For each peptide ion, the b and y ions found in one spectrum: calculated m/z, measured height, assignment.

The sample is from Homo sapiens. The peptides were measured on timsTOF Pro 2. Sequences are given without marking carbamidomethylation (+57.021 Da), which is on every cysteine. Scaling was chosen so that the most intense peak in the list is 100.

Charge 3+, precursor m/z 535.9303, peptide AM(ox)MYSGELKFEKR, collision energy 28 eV
219.080 = 36.5% = b2+
303.214 = 47.3% = y2+
350.120 = 27.0% = b3+
410.756 = 89.2% = y6++
432.257 = 14.2% = y3+
475.277 = 62.2% = y7++
503.788 = 37.2% = y8++
547.304 = 100.0% = y9++
579.325 = 51.4% = y4+
628.835 = 92.6% = y10++
694.356 = 68.3% = y11++
707.420 = 86.5% = y5+
820.504 = 6.8% = y6+
949.547 = 17.6% = y7+
1006.568 = 14.9% = y8+
1093.600 = 39.2% = y9+

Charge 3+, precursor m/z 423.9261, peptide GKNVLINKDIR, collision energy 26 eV
288.203 = 100.0% = y2+
399.235 = 95.1% = b4+
403.230 = 71.6% = y3+
436.272 = 59.3% = y7++
512.319 = 27.1% = b5+
531.325 = 42.0% = y4+
645.368 = 45.7% = y5+
758.452 = 32.1% = y6+
871.536 = 16.1% = y7+

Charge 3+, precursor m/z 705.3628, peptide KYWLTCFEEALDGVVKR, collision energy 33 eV
279.690 = 58.1% = y5++
292.166 = 79.7% = b2+
393.745 = 58.1% = y7++
402.282 = 40.6% = y3+
429.264 = 31.1% = y8++
478.245 = 14.9% = b3+
501.351 = 70.3% = y4+
558.306 = 71.6% = y10++
558.372 = 56.7% = y5+
591.329 = 52.7% = b4+
629.284 = 13.5% = b9++
631.841 = 100.0% = y11++
673.399 = 35.1% = y6+
692.377 = 32.4% = b5+
711.856 = 70.3% = y12++
762.380 = 35.1% = y13++
786.483 = 27.0% = y7+
818.922 = 32.4% = y14++
852.407 = 13.5% = b6+
857.520 = 56.7% = y8+
911.961 = 41.9% = y15++
986.563 = 14.9% = y9+
999.476 = 17.6% = b7+
1115.605 = 39.2% = y10+
1128.518 = 32.4% = b8+
1262.674 = 50.0% = y11+
1328.598 = 91.9% = b10+

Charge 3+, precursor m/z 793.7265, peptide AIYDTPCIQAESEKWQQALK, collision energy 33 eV
331.234 = 33.3% = y3+
348.192 = 57.0% = b3+
451.266 = 28.9% = y7++
459.293 = 8.9% = y4+
463.219 = 20.7% = b4+
515.788 = 39.3% = y8++
559.304 = 28.9% = y9++
564.266 = 73.3% = b5+
587.351 = 7.4% = y5+
623.825 = 11.1% = y10++
659.344 = 28.9% = y11++
661.319 = 36.3% = b6+
723.373 = 41.5% = y12++
773.430 = 31.9% = y6+
779.915 = 8.1% = y13++
908.457 = 100.0% = y15++
934.434 = 8.9% = b8+
958.980 = 60.0% = y16++
1016.494 = 34.1% = y17++
1024.973 = 79.2% = b17++
1030.568 = 7.4% = y8+
1098.026 = 63.7% = y18++
1117.600 = 37.8% = y9+
1317.680 = 8.1% = y11+
1445.738 = 17.0% = y12+

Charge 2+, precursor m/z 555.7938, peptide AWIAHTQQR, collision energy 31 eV
258.124 = 36.6% = b2+
303.178 = 15.5% = y2+
371.208 = 27.5% = b3+
431.236 = 11.0% = y3+
442.245 = 38.5% = b4+
532.284 = 14.9% = y4+
669.343 = 64.1% = y5+
680.352 = 16.8% = b6+
740.380 = 100.0% = y6+
808.410 = 7.1% = b7+
853.464 = 23.3% = y7+

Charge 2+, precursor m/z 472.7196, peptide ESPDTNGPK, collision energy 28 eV
301.187 = 42.8% = y3+
516.278 = 100.0% = y5+
631.305 = 79.6% = y6+
728.357 = 22.4% = y7+
815.389 = 28.6% = y8+

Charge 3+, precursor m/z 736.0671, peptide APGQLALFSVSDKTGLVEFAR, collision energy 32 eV
246.156 = 12.6% = y2+
354.177 = 25.3% = b4+
393.224 = 39.1% = y3+
396.224 = 12.6% = y7++
446.748 = 100.0% = y8++
467.261 = 64.4% = b5+
510.795 = 43.7% = y9++
522.267 = 35.6% = y4+
538.298 = 77.0% = b6+
611.825 = 78.2% = y11++
621.336 = 40.2% = y5+
651.382 = 67.8% = b7+
661.359 = 79.3% = y12++
704.875 = 27.6% = y13++
708.380 = 33.3% = b14++
736.891 = 80.5% = b15++
778.409 = 44.8% = y14++
791.441 = 28.7% = y7+
793.433 = 52.9% = b16++
798.451 = 31.0% = b8+
834.951 = 65.5% = y15++
870.470 = 67.8% = y16++
892.489 = 57.5% = y8+
927.012 = 83.9% = y17++
984.551 = 40.2% = b10+
991.041 = 26.4% = y18++
1019.552 = 54.0% = y19++
1020.584 = 57.5% = y9+
1222.643 = 26.4% = y11+
1408.743 = 50.6% = y13+

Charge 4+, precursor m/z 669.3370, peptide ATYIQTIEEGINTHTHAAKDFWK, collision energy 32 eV
333.192 = 12.4% = y2+
336.155 = 11.2% = b3+
449.239 = 60.7% = b4+
480.261 = 12.4% = y3+
552.285 = 65.2% = y9++
671.339 = 100.0% = y11++
678.346 = 23.6% = b6+
723.382 = 31.5% = y5+
728.360 = 62.9% = y12++
786.389 = 42.7% = b14++
794.420 = 23.6% = y6+
865.457 = 43.8% = y7+
877.934 = 23.6% = y15++
942.455 = 28.1% = y16++
976.479 = 56.2% = b18++
998.997 = 28.1% = y17++
1002.516 = 42.7% = y8+
1049.521 = 85.4% = y18++
1113.551 = 13.5% = y19++
1240.622 = 28.1% = y10+

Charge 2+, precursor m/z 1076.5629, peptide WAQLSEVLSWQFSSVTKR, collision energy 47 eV
386.182 = 39.4% = b3+
499.266 = 13.1% = b4+
590.362 = 29.3% = y5+
677.394 = 24.2% = y6+
715.341 = 12.1% = b6+
814.409 = 12.1% = b7+
824.462 = 100.0% = y7+
927.493 = 10.1% = b8+
952.521 = 32.3% = y8+
1014.525 = 10.1% = b9+
1138.600 = 12.1% = y9+
1200.605 = 21.2% = b10+
1225.632 = 24.2% = y10+
1328.663 = 25.2% = b11+
1338.716 = 63.6% = y11+

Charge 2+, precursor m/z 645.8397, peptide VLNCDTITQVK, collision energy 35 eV
213.160 = 72.6% = b2+
374.240 = 94.0% = y3+
475.287 = 90.5% = y4+
689.419 = 17.9% = y6+
804.446 = 56.0% = y7+
816.392 = 100.0% = b7+
964.477 = 13.1% = y8+
1078.520 = 27.4% = y9+
1191.604 = 31.0% = y10+

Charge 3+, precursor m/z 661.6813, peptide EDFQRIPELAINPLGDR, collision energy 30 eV
336.177 = 67.0% = y6++
347.167 = 49.0% = y3+
392.145 = 40.0% = b3+
443.725 = 53.0% = b7++
460.251 = 56.0% = y4+
508.246 = 42.0% = b8++
557.304 = 87.0% = y5+
564.788 = 73.0% = b9++
597.828 = 64.0% = y11++
600.306 = 100.0% = b10++
671.347 = 97.0% = y6+
676.305 = 78.0% = b5+
762.396 = 77.0% = b13++
784.431 = 55.0% = y7+
789.389 = 20.0% = b6+
796.449 = 49.0% = y14++
855.468 = 11.0% = y8+
869.984 = 44.0% = y15++
886.442 = 24.0% = b7+
968.552 = 22.0% = y9+
1015.484 = 38.0% = b8+
1128.568 = 42.0% = b9+
1194.648 = 46.0% = y11+
1199.605 = 55.0% = b10+
1312.690 = 22.0% = b11+
1426.733 = 23.0% = b12+

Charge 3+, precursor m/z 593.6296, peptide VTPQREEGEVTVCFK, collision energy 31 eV
294.181 = 11.2% = y2+
377.202 = 9.5% = y6++
449.225 = 24.1% = b8++
454.212 = 100.0% = y3+
513.746 = 37.9% = b9++
553.280 = 68.9% = y4+
563.280 = 37.9% = b10++
654.328 = 99.1% = y5+
677.327 = 45.7% = y11++
741.356 = 54.3% = y12++
743.354 = 31.9% = b13++
753.396 = 9.5% = y6+
789.883 = 24.1% = y13++
840.421 = 19.0% = b7+
897.442 = 27.6% = b8+
1026.485 = 24.1% = b9+
1125.553 = 21.6% = b10+
1353.647 = 23.3% = y11+

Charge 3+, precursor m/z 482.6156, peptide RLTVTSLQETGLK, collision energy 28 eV
317.218 = 67.8% = y3+
371.240 = 44.1% = b3+
418.266 = 16.9% = y4+
470.309 = 76.3% = b4+
514.790 = 100.0% = b9++
547.309 = 81.3% = y5+
658.388 = 78.0% = b6+
675.367 = 57.6% = y6+
788.451 = 40.7% = y7+
875.483 = 37.3% = y8+